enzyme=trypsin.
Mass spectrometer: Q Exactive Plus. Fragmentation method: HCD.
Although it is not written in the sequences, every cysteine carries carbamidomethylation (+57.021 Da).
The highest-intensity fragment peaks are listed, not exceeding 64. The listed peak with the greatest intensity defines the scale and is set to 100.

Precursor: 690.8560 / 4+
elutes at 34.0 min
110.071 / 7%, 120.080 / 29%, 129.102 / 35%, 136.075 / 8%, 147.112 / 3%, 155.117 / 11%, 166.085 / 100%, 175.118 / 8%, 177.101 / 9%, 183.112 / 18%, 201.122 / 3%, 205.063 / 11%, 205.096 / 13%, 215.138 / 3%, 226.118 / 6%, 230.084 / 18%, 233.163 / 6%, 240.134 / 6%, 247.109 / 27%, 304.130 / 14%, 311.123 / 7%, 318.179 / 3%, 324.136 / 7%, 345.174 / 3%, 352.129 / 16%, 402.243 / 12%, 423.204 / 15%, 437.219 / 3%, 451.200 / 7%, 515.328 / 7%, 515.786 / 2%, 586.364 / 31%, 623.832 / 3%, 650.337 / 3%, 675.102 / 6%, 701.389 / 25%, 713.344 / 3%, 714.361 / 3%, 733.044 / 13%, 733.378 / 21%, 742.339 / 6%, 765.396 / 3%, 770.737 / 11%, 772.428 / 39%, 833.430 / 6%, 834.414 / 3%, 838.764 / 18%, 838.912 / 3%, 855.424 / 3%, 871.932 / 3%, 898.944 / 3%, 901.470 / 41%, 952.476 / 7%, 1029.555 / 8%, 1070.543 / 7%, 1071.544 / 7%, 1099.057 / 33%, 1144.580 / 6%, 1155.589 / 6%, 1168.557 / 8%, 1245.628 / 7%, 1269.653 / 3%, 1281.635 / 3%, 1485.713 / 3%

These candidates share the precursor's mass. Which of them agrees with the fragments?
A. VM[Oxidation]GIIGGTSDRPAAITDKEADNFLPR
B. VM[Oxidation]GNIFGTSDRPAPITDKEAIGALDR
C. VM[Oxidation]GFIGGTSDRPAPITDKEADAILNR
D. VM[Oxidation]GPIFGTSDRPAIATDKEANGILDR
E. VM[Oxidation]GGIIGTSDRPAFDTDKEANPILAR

Which one? C, VM[Oxidation]GFIGGTSDRPAPITDKEADAILNR. Matched b and y ions: 4 for A, 4 for B, 19 for C, 5 for D and 4 for E.

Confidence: firm
Assignments: imm F 120.08 | y1+ 175.12 | internal GF-CO 177.10 | b2-CH4SO+ 183.11 | internal M[Oxidation]G 205.06 | internal GF 205.10 | internal IT 215.14 | b3-CH4SO+ 240.13 | b2+ 247.11 | b3+ 304.13 | internal GFI 318.18 | internal TDK 345.17 | internal M[Oxidation]GF 352.13 | y3+ 402.24 | a4+ 423.20 | b4+ 451.20 | y4+ 515.33 | y5+ 586.36 | y6+ 701.39 | y21+++ 733.04 | y21+++ iso1 733.38 | y22+++ 770.74 | y7+ 772.43 | y24+++ 838.76 | y8+ 901.47 | y9+ 1029.56 | y20++ 1070.54 | y21++ 1099.06 | y10+ 1144.58 | y22++ 1155.59 | y11+ 1245.63